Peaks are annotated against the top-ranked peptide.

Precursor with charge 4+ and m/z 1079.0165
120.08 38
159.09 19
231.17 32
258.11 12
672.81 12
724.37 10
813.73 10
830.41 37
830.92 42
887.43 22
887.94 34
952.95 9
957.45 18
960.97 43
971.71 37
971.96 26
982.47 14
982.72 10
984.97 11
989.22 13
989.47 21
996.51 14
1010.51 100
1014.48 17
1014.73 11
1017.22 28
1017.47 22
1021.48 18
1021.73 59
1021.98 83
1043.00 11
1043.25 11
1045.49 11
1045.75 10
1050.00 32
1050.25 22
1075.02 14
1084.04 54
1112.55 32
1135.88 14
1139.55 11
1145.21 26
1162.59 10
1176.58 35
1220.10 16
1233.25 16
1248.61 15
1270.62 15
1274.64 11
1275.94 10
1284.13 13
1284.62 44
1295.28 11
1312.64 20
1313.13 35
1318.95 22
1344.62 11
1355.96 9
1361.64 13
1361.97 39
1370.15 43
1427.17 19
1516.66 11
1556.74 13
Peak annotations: {"231.17": "y2 +LV", "1274.64": "y12", "1045.49": "y20(2+)", "724.37": "b13(2+)", "830.41": "b15(2+) +PD", "887.43": "b16(2+) +N", "960.97": "b17(2+) +F", "1010.51": "b18(2+) +V", "1084.04": "b19(2+) +F", "1112.55": "b20(2+) +G", "1176.58": "b21(2+) +Q", "1220.10": "b22(2+) +S", "813.73": "b22(3+)", "1248.61": "b23(2+) +G", "1284.13": "b24(2+) +A", "1312.64": "b25(2+) +G", "1370.15": "b26(2+) +N[Deamidated]", "1427.17": "b27(2+) +N", "1275.94": "b35(3+)", "1361.64": "b38(3+) +GAE", "1556.74": "y14-18", "258.11": "int(EGA)", "120.08": "immonium F", "159.09": "immonium W", "830.92": "b15(2+) iso1", "887.94": "b16(2+) iso1", "1313.13": "b25(2+) iso1", "1361.97": "b38(3+) iso1"}
Leading candidate: DSVRSGPFGQIFRPDNFVFGQSGAGN[Deamidated]NWAKGHYTEGAELV
How sure: 0.65
Also possible: DSVRSGPFGQIFRPDNFVFGQSGAGNN[Deamidated]WAKGHYTEGAELV [0.20]
The peaks do not settle the modification site.
Precursor neutral mass: 4312.037 Da

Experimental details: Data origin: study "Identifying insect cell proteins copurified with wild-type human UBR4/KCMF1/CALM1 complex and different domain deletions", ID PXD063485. Organism(s): Trichoplusia ni. Sample conditions: strain: High Five cells; material: purified recombinant human UBR4/KCMF1/CALM1 complex with copurified insect proteins; extract: HisTrap affinity and size-exclusion purification. Digestion of the proteins employed Asp-N. Tandem mass spectra were obtained on Orbitrap Exploris 480 by means of HCD fragmentation.